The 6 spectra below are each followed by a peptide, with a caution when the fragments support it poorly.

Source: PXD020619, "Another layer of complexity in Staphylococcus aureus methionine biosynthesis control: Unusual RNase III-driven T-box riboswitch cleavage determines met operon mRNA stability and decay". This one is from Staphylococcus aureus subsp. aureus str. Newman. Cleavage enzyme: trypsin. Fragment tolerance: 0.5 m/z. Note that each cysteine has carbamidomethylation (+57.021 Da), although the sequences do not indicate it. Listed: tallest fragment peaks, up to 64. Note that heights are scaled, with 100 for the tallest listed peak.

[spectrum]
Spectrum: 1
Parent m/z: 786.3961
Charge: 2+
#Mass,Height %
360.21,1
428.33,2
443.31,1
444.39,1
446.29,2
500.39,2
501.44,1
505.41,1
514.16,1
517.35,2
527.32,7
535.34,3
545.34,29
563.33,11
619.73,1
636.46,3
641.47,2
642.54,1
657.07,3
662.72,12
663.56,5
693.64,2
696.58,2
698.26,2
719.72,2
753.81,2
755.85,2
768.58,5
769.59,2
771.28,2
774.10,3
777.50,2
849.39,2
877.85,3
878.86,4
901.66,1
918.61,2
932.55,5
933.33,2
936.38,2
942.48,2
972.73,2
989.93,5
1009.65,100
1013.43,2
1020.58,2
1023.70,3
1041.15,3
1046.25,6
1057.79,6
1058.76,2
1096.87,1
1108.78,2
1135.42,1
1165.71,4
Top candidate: TGTFGVPEFGTGFVR
Confidence: 90%
Molecular formula: C73H106N18O21; Explained intensity: 55%; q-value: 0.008; Neutral mass: 1570.778 Da
Assignments: y6 636.46, y9 1009.65, y11 1165.71, y12++ 657.07, b6 563.33, b5-H2O 446.29, b6-H2O 545.34, a6 535.34

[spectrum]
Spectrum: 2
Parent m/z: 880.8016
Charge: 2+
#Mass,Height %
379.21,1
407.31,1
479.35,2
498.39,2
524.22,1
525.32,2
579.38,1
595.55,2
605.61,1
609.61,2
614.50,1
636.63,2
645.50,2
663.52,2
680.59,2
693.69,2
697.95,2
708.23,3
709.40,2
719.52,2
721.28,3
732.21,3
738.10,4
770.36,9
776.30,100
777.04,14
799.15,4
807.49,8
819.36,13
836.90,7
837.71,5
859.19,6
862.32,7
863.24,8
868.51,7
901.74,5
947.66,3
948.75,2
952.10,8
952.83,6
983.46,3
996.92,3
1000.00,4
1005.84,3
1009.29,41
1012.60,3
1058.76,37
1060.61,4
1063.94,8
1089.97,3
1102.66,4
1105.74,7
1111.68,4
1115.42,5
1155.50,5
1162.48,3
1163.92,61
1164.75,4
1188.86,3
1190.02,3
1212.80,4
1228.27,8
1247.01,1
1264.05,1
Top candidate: unknown
Neutral mass: 1759.589 Da

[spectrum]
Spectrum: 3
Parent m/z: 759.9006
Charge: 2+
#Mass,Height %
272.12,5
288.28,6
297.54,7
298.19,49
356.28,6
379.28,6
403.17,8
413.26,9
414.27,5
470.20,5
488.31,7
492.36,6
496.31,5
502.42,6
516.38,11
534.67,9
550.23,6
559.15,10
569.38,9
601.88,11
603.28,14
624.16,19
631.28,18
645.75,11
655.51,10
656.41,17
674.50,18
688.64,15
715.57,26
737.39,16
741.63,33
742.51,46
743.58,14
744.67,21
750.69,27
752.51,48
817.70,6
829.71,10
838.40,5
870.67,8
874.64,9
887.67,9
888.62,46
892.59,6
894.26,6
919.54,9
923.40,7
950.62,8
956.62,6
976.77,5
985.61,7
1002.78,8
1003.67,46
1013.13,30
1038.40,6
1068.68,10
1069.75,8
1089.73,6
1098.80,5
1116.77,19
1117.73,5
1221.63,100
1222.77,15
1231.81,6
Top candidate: unidentified
Neutral mass: 1517.787 Da

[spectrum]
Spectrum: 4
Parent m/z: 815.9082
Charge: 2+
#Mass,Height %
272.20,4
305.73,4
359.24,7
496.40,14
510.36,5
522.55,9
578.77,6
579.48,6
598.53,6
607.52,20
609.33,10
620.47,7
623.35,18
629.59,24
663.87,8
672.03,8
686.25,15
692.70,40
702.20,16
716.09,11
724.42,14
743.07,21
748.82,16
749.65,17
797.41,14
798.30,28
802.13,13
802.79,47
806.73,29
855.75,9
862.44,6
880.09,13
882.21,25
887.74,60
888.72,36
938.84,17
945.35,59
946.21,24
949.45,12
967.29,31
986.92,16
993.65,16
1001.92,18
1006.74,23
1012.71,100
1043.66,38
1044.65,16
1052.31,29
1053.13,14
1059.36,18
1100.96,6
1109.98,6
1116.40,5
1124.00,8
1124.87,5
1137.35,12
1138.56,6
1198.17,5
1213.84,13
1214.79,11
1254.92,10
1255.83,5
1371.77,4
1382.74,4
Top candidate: not identified
Neutral mass: 1629.802 Da

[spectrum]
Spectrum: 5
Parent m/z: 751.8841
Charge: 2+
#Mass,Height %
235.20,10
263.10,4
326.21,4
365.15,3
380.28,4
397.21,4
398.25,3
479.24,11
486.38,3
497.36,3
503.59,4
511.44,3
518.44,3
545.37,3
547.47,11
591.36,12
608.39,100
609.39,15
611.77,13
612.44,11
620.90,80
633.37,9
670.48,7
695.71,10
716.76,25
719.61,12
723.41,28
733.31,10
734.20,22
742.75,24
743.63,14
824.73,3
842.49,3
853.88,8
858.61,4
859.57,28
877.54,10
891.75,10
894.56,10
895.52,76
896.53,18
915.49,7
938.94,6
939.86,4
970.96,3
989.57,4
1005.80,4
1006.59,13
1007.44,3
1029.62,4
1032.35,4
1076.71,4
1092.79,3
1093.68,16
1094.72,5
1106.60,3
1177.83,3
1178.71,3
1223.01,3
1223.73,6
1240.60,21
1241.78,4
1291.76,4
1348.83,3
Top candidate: unassigned
Neutral mass: 1501.754 Da

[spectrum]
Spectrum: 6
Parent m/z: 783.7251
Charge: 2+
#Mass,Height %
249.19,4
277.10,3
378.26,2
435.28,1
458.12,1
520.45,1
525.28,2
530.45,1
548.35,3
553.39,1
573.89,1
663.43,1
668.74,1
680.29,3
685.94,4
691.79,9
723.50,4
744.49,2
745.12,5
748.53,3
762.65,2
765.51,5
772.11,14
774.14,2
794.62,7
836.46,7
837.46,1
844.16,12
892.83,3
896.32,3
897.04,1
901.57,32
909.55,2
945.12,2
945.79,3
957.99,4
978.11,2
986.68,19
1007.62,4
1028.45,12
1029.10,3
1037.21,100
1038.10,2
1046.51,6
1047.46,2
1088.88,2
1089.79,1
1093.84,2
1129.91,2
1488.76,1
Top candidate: no confident match
Neutral mass: 1565.436 Da